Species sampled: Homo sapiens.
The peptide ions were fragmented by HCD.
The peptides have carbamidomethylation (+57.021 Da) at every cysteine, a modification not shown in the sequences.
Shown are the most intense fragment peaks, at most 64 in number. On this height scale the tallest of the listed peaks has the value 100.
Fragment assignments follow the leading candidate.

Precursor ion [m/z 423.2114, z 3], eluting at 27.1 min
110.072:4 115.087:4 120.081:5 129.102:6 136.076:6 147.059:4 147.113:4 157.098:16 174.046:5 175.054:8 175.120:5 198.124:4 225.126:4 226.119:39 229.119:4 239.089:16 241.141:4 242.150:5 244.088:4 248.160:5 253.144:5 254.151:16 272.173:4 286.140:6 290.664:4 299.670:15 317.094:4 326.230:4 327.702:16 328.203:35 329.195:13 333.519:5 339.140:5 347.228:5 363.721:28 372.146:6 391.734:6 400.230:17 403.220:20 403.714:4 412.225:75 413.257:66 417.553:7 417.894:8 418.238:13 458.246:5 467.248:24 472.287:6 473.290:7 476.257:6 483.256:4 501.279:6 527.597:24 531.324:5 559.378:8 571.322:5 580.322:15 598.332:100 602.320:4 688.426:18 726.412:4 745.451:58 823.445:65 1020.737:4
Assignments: 175.12 [y1], 198.12 [int(QP-CO)], 226.12 [int(QP)], 242.15 [int(IQ)], 272.17 [y2], 290.66 [y6-H2O(2+)], 299.67 [y6(2+)], 329.20 [y3], 400.23 [y4], 403.22 [y8-H2O(2+)], 403.71 [y8-NH3(2+)], 412.23 [y8(2+)], 467.25 [y9-H2O(2+)], 476.26 [y9(2+)], 501.28 [y5], 580.32 [y6-H2O], 598.33 [y6], 823.45 [y8]
Top candidate: (carb)-CIQPQPTAGPR
Posterior probability: 99%
Mods: carbamylation on the N-terminus | Chemical formula: C52H86N18O17S | Calculated mass: 1266.6139 Da | Mass error: -1.2 ppm | Bonds covered: 8 of 10 | Measured neutral mass: 1266.612 Da | Residues whose order the peaks leave open: C1-I2, P4-Q5